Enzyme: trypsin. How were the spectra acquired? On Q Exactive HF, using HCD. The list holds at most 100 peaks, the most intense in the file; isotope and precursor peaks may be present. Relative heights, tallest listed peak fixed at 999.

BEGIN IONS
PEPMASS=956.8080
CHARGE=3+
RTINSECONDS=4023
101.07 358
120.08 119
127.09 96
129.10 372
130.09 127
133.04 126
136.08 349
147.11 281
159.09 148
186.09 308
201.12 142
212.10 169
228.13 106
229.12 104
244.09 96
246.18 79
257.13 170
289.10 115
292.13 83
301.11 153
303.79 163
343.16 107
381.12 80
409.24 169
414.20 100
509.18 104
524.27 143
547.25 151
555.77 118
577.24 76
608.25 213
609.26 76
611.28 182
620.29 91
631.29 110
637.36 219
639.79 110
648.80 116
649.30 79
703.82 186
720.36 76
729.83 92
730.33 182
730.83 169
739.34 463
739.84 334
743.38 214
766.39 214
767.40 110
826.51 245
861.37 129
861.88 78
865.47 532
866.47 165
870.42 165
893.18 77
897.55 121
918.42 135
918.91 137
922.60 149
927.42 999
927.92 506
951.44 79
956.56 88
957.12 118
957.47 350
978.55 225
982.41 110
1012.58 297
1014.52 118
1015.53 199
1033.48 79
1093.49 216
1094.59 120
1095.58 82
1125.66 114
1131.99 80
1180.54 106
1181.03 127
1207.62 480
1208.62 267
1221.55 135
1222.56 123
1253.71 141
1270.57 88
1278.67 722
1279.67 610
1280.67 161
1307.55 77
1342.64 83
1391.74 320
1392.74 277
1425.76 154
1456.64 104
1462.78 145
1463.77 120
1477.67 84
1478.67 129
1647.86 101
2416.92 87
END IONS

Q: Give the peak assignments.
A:
y1	147.11
y2	246.18
y3	409.24
y4	524.27
y5	637.36
y6	766.39
y7	865.47
y8	978.55
y10	1207.62
y11	1278.67
y12	1391.74
y13	1462.78
y15	1647.86
b3	381.12
b4	509.18
b5	608.25
b9	1093.49
b9^2+	547.25
b10	1221.55
b10^2+	611.28
b11^2+	639.79
b12^2+	703.82
b13	1477.67
b13^2+	739.34
y1-H2O	129.10
y1-NH3	130.09
b11-NH3^2+	631.29
b13-H2O^2+	730.33
internal GQA	257.13
internal AND	301.11
internal NDI	343.16
internal DLQG	414.20
imm Q	101.07
imm C(cam)	133.04
imm Y	136.08
b13-H2O^2+ M+1	730.83
b13^2+ M+1	739.84
y6 M+1	767.40
y7 M+1	866.47
y10 M+1	1208.62
b10 M+1	1222.56
y11 M+1	1279.67
y11 M+2	1280.67
y12 M+1	1392.74
y13 M+1	1463.77
b13 M+1	1478.67

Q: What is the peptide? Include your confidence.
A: YGC[Carbamidomethyl]QVKEDLQGQAIANDIVELDYVK (confidence 99%)

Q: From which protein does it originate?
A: Uncharacterized protein LOC116290932 (LOC116290932, A0A6P8HBW4, Actinia tenebrosa), residues 216 to 240.

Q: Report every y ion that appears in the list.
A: y1, y2, y3, y4, y5, y6, y7, y8, y10, y11, y12, y13 and y15.

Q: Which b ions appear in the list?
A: b3, b4, b5, b9, b10, b11, b12 and b13.